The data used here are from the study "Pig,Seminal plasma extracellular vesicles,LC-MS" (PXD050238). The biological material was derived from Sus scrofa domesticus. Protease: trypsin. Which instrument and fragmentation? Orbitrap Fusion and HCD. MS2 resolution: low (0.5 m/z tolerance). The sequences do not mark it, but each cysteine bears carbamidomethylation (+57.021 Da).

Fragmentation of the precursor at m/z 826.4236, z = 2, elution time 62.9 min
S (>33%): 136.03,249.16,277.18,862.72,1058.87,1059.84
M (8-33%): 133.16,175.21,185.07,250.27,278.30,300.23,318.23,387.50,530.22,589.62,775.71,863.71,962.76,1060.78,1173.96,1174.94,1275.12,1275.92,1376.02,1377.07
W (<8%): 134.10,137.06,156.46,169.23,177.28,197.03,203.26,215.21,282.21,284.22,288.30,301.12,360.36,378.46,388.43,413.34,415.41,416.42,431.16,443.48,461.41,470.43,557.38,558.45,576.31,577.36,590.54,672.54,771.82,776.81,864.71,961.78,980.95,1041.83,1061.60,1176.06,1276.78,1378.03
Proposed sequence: YLTTDPVSWSN(+0.98)VIR
Assignment confidence: 0.98
Calculated monoisotopic mass: 1650.8253 Da
Explained intensity: 56%
Backbone bonds with an ion: 11 of 13
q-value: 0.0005
Interpreted peaks: y9+ at 1058.87; y9+ isotope at 1059.84; a2+ at 249.16; y7+ at 862.72; b2+ at 277.18; y7+ isotope at 863.71; y9++ at 530.22; y3+ at 387.50; y10+ at 1173.96; y1+ at 175.21; y12+ at 1376.02; y11+ at 1275.12; y5+ at 589.62; y6+ at 775.71; y8+ at 961.78; b3+ at 378.46; y9-NH3+ at 1041.83; b3-H2O+ at 360.36; b4-H2O+ at 461.41; y5+ isotope at 590.54; y3+ isotope at 388.43; y2+ at 288.30